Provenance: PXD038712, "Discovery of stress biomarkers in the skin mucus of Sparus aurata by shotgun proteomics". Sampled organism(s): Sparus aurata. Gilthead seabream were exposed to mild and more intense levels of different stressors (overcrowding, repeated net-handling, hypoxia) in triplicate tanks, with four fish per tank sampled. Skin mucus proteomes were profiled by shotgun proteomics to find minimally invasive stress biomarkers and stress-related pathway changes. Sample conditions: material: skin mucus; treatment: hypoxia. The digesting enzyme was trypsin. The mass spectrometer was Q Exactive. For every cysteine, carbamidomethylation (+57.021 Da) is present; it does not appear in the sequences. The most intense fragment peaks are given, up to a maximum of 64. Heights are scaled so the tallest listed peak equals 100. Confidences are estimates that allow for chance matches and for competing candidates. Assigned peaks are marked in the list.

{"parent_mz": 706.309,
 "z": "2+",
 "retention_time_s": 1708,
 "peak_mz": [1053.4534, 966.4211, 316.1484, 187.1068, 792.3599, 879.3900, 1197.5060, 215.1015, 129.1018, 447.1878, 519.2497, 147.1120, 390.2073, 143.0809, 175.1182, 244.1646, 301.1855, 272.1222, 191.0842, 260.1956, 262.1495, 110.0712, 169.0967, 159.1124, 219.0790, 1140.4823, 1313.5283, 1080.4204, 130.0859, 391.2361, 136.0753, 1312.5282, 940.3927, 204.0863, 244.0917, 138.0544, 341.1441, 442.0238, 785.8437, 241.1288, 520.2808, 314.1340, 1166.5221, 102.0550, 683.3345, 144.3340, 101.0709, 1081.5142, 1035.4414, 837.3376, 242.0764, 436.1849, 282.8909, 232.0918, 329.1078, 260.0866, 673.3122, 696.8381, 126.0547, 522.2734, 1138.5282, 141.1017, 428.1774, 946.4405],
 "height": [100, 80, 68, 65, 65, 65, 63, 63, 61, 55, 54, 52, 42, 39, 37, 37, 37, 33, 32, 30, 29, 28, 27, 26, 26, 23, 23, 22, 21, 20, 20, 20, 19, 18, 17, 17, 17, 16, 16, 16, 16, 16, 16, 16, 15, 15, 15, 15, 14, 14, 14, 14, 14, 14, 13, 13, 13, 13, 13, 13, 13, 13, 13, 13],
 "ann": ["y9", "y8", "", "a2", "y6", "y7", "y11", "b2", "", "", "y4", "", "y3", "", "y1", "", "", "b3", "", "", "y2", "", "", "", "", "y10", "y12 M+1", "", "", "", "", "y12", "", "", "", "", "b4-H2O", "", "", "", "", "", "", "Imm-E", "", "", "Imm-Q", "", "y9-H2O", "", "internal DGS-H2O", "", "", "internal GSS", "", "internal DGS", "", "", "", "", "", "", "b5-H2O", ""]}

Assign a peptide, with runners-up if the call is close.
{"VDGSSSSSWEQSR": "99%"}

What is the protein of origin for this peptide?
Ig-like domain-containing protein (A0A671TGA6), residues 54 to 66 (other genes whose proteins hold it: 2).

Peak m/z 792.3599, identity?
The signal at m/z 792.3599 is annotated y6: the last 6 residues (SWEQSR), charge 1+.